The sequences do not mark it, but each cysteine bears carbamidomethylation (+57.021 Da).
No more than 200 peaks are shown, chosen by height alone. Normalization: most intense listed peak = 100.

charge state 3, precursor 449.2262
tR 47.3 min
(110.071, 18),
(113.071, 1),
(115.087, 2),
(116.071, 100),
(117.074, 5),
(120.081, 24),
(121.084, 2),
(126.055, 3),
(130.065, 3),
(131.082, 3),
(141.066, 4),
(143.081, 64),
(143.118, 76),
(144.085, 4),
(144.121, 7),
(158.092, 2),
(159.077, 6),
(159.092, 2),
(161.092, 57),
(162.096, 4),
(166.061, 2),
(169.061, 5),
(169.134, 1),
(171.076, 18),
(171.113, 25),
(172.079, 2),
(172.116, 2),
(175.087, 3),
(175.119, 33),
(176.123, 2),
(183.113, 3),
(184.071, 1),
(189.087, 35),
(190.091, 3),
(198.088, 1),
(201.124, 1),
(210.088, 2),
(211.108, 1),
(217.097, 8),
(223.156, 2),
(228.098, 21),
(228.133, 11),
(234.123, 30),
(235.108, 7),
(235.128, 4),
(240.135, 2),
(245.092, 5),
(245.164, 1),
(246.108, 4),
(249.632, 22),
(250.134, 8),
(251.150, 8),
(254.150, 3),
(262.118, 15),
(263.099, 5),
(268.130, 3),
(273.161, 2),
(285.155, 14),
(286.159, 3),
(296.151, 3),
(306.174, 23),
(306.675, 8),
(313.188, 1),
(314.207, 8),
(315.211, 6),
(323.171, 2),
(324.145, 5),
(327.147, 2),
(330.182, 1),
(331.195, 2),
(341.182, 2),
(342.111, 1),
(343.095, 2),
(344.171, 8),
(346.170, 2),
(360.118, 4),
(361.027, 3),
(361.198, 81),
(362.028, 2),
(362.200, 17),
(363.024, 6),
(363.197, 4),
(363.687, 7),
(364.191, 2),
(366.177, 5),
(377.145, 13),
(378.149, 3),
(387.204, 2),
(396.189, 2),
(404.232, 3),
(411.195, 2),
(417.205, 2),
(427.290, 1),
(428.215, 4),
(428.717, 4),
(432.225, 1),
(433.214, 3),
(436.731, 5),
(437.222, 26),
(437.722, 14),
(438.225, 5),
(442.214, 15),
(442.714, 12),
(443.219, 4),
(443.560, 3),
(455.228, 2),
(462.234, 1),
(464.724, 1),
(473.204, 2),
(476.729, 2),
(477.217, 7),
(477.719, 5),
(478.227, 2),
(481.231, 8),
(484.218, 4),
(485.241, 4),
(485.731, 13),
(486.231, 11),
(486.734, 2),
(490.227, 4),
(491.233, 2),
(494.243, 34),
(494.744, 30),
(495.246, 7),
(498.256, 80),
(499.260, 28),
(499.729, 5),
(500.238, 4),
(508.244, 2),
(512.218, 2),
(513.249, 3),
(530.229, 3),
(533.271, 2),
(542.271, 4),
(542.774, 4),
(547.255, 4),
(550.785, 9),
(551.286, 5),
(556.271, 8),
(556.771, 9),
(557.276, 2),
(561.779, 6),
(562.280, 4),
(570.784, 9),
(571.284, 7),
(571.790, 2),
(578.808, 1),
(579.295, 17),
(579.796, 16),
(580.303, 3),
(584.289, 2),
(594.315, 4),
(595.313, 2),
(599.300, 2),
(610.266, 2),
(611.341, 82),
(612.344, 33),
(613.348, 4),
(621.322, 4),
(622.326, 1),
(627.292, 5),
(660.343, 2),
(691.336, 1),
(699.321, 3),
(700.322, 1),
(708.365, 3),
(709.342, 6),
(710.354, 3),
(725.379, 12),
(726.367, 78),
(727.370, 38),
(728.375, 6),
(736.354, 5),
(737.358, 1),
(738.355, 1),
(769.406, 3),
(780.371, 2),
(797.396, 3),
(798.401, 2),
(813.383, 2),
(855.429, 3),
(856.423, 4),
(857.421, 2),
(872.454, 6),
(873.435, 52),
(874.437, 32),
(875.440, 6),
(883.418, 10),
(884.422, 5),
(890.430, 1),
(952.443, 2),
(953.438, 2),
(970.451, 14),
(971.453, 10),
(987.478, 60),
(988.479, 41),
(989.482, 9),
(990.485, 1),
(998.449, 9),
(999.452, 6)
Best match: STGLNFN(deam)LHWR
Reliability: confident, 99%
Modifications: deamidation on N7
Backbone bonds with an ion: 9 of 10
From protein: Histone PARylation factor 1 (HPF1, Q9NWY4)
Protein positions: 97-107
Organism: Homo sapiens
Precursor neutral mass: 1344.657 Da
Order not fixed by the main ion series: S1-T2
What each peak is:
175.119: y1
361.198: y2
498.256: y3
249.632: y3 2+
611.341: y4
306.174: y4 2+
726.367: y5
363.687: y5 2+
873.435: y6
437.222: y6 2+
987.478: y7
494.243: y7 2+
550.785: y8 2+
579.295: y9 2+
189.087: b2
246.108: b3
158.092: y1-NH3
344.171: y2-NH3
481.231: y3-NH3
594.315: y4-NH3
709.342: y5-NH3
970.451: y7-NH3
485.731: y7-NH3 2+
542.271: y8-NH3 2+
570.784: y9-NH3 2+
171.076: b2-H2O
228.098: b3-H2O
341.182: b4-H2O
455.228: b5-H2O
161.092: a2
131.082: TG-CO internal
141.066: TG-H2O internal
143.118: GL-CO internal
159.077: TG internal
171.113: GL internal
223.156: LH-CO internal
228.133: LN internal
234.123: NF-CO internal
251.150: LH internal
262.118: NF internal
285.155: GLN internal
296.151: HW-CO internal
324.145: HW internal
366.177: N(deam)LH internal
377.145: NFN(deam) internal
432.225: GLNF internal
490.227: LNFN(deam) internal
513.249: FN(deam)LH internal
110.071: Imm-H
120.081: Imm-F
159.092: Imm-W
121.084: Imm-F iso1
144.121: GL-CO internal iso1
162.096: a2 iso1
172.079: b2-H2O iso1
172.116: GL internal iso1
176.123: y1 iso1
190.091: b2 iso1
235.128: NF-CO internal iso1
250.134: y3 2+ iso1
286.159: GLN internal iso1
306.675: y4 2+ iso1
362.200: y2 iso1
364.191: y5 2+ iso1
378.149: NFN(deam) internal iso1
437.722: y6 2+ iso1
438.225: y6 2+ iso2
486.231: y7-NH3 2+ iso1
486.734: y7-NH3 2+ iso2
491.233: LNFN(deam) internal iso1
494.744: y7 2+ iso1
495.246: y7 2+ iso2
499.260: y3 iso1
542.774: y8-NH3 2+ iso1
551.286: y8 2+ iso1
571.284: y9-NH3 2+ iso1
571.790: y9-NH3 2+ iso2
579.796: y9 2+ iso1
595.313: y4-NH3 iso1
612.344: y4 iso1
613.348: y4 iso2
727.370: y5 iso1
728.375: y5 iso2
874.437: y6 iso1
875.440: y6 iso2
971.453: y7-NH3 iso1
988.479: y7 iso1
989.482: y7 iso2
990.485: y7 iso3

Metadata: This sample is of Homo sapiens origin. Protease: trypsin. Tandem mass spectra were obtained by HCD.